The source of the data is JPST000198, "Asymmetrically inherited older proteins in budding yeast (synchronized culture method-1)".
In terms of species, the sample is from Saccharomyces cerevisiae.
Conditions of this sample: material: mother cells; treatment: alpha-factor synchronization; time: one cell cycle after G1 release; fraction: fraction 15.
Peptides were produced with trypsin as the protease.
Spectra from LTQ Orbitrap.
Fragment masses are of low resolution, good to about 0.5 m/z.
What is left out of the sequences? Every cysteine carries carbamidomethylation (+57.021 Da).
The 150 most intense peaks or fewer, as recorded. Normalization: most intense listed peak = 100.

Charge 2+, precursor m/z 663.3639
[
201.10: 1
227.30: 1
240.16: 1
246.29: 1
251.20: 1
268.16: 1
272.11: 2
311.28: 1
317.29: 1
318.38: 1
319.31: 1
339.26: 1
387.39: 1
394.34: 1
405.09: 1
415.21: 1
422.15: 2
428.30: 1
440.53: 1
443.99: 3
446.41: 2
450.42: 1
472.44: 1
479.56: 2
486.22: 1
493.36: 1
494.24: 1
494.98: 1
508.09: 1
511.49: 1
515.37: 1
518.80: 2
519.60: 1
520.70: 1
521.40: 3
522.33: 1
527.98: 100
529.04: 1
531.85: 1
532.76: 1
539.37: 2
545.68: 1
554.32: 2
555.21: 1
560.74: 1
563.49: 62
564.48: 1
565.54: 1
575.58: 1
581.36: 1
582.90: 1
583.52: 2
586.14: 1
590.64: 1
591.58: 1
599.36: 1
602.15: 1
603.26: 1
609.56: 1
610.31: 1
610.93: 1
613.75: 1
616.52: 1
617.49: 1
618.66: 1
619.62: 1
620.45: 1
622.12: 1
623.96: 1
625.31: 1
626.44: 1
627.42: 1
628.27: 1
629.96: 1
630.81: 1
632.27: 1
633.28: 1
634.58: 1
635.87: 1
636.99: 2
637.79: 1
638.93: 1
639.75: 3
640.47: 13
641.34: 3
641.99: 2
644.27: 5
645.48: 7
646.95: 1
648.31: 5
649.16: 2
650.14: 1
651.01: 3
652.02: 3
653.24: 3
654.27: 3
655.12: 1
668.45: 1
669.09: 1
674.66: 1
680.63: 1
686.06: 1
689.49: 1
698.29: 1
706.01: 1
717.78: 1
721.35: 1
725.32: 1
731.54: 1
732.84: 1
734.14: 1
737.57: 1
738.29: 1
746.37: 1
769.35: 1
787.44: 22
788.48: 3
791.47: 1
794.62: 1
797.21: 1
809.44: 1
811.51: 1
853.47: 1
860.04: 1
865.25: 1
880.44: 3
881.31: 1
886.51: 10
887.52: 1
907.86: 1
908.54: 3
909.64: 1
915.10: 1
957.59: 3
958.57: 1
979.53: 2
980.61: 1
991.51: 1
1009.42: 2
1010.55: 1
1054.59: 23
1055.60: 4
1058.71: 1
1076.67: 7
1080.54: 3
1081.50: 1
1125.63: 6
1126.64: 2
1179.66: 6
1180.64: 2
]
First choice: SIAPAVFGHEAVK (confidence 0.99)
Share of listed intensity explained: 70%; Cleavages seen: 11 of 12; From protein: DNA replication licensing factor MCM6 (MCM6, P53091); Protein positions: 532-544; Protein's organism: Saccharomyces cerevisiae; Precursor neutral mass: 1324.713 Da
Ion assignments: b3 at 272.11, y8^2+ at 443.99, b6-H2O at 521.40, b6-H2O isotope at 522.33, y10^2+ at 527.98, b6 at 539.37, y11^2+ at 563.49, y5 at 583.52, y6 at 640.47, y6 isotope at 641.34, y7 at 787.44, y7 isotope at 788.48, b9 at 880.44, b9 isotope at 881.31, y8 at 886.51, y8 isotope at 887.52, y9 at 957.59, y9 isotope at 958.57, b10 at 1009.42, b10 isotope at 1010.55, y10 at 1054.59, y10 isotope at 1055.60, b11 at 1080.54, b11 isotope at 1081.50, y11 at 1125.63, y11 isotope at 1126.64, b12 at 1179.66, b12 isotope at 1180.64